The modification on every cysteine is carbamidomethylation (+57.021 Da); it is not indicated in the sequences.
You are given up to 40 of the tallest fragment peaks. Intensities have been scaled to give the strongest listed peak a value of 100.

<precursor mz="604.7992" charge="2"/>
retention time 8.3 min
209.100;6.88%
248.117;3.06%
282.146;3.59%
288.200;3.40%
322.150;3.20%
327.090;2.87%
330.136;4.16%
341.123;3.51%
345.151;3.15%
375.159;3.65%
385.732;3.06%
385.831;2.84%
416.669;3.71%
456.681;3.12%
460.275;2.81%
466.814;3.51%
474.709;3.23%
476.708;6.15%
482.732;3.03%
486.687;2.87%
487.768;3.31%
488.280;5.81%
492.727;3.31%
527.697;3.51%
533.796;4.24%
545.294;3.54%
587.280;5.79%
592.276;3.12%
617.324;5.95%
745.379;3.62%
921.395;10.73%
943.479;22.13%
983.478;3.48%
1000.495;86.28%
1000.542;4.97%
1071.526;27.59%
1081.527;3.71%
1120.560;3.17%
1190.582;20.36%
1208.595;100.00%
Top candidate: HAGPTQEAELR
Certainty: very high, 99%
Runners-up: none found
Modified residues: none; Monoisotopic mass: 1207.5945 Da; Error: -8.8 ppm; Backbone bonds with an ion: 7 of 10; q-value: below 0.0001; Protein: Ribosome biogenesis regulatory protein homolog (RRS1, Q2KIH4); Location: 52-62; Protein's organism: Bos taurus; Order not fixed by the main ion series: P4-T5, A8-E9, L10-R11
Interpreted peaks:
209.100;6.88% = b2
248.117;3.06% = b3-18
282.146;3.59% = ?
288.200;3.40% = y2
322.150;3.20% = ?
327.090;2.87% = ?
330.136;4.16% = ?
341.123;3.51% = ?
345.151;3.15% = ?
375.159;3.65% = ?
385.732;3.06% = ?
385.831;2.84% = ?
416.669;3.71% = ?
456.681;3.12% = ?
460.275;2.81% = ?
466.814;3.51% = ?
474.709;3.23% = ?
476.708;6.15% = ?
482.732;3.03% = ?
486.687;2.87% = ?
487.768;3.31% = ?
488.280;5.81% = y4
492.727;3.31% = ?
527.697;3.51% = ?
533.796;4.24% = ?
545.294;3.54% = ?
587.280;5.79% = ?
592.276;3.12% = b6
617.324;5.95% = y5
745.379;3.62% = y6
921.395;10.73% = b9
943.479;22.13% = y8
983.478;3.48% = y9-17
1000.495;86.28% = y9
1000.542;4.97% = ?
1071.526;27.59% = y10
1081.527;3.71% = ?
1120.560;3.17% = ?
1190.582;20.36% = ?
1208.595;100.00% = prec

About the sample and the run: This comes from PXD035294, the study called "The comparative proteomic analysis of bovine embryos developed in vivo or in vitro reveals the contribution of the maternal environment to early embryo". Sample: Bos taurus. Cleaved with trypsin. Acquisition instrument: timsTOF.